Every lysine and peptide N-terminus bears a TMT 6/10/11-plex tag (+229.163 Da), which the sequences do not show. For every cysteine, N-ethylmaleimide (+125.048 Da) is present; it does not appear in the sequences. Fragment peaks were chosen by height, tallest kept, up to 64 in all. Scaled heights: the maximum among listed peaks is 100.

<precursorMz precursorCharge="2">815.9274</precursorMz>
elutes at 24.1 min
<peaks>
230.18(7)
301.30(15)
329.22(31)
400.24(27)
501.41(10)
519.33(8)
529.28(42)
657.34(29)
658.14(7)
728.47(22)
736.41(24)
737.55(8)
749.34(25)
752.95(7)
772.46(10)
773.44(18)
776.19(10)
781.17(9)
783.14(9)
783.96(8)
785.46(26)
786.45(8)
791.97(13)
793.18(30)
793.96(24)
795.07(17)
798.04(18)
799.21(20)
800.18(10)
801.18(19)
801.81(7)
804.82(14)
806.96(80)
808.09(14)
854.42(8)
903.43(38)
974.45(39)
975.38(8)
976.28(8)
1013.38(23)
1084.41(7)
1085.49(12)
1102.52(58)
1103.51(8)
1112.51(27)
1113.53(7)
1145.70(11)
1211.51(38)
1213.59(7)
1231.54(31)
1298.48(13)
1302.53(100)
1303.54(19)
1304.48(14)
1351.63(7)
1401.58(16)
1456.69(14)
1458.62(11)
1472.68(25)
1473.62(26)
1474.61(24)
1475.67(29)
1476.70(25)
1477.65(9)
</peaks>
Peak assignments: 1302.53 [y12]; 806.96 [precursor-H2O^2+]; 1102.52 [y10]; 529.28 [b3]; 974.45 [y9]; 903.43 [y8]; 1211.51 [b9]; 1231.54 [y11]; 329.22 [b1]; 657.34 [b4]; 400.24 [b2]; 1112.51 [b8]; 785.46 [b6]; 1013.38 [b7]; 728.47 [b5]; 1303.54 [y12 isotope]; 301.30 [a1]; 1456.69 [b12]; 1298.48 [b10]; 1085.49 [y10-NH3]; 501.41 [a3]; 1103.51 [y10 isotope]; 519.33 [y5]; 975.38 [y9 isotope]; 786.45 [b6 isotope]; 1351.63 [b11-H2O]; 1113.53 [b8 isotope]; 1213.59 [y11-H2O]; 1084.41 [y10-H2O]
Matches:
1. VAEQAGCVVSASR (high)
Precursor error: +3.4 ppm
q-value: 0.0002
From protein: Peroxisomal leader peptide-processing protease (Tysnd1, Q9DBA6)
Organism: Mus musculus
Measured neutral mass: 1629.840 Da
Order taken from the database: A11-S12

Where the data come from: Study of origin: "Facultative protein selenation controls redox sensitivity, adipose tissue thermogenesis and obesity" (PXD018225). The sample was obtained from Mus musculus. The peptides come from proteins digested with trypsin. Acquisition: CID on LTQ Orbitrap Velos. Expect fragment mass errors of up to 0.5 m/z.